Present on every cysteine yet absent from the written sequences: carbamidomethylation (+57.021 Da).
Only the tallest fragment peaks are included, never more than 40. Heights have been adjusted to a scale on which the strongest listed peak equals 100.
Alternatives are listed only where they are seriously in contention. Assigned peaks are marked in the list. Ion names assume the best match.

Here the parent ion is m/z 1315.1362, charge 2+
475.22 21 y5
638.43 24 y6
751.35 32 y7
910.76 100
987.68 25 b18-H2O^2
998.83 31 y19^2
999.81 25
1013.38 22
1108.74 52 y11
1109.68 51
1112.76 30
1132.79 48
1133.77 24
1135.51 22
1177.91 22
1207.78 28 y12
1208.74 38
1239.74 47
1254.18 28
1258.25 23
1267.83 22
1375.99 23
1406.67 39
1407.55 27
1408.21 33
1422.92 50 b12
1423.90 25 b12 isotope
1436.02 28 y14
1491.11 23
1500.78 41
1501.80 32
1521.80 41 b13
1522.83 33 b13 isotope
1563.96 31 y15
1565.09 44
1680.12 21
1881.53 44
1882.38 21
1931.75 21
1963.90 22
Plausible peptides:
1) LYLEDMGEDKEVVATNALYAEAGK: fairly high
PTMs: none; Formula: C115H181N27O41S; Explained intensity: 32%; Backbone bonds with an ion: 8 of 23; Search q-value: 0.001; From protein: ubiquitinyl hydrolase 1 (CHLRE_07g336200v5, A0A2K3DKA3); Organism: Chlamydomonas reinhardtii

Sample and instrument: Organism(s): Chlamydomonas reinhardtii. Co-fractionation mass spectrometry (CF-MS) of Chlamydomonas reinhardtii native protein extracts, used to find conserved plant protein complexes. Whole-organism extract of strain UTEX 90 was separated by size exclusion and by ion exchange chromatography. An attempted nuclear extract of the cell-wall-less strain UTEX 2337 was separated by size exclusion. Each fraction was analysed by LC-MS/MS. The sample was digested using trypsin. Expect fragment mass errors of up to 0.5 m/z.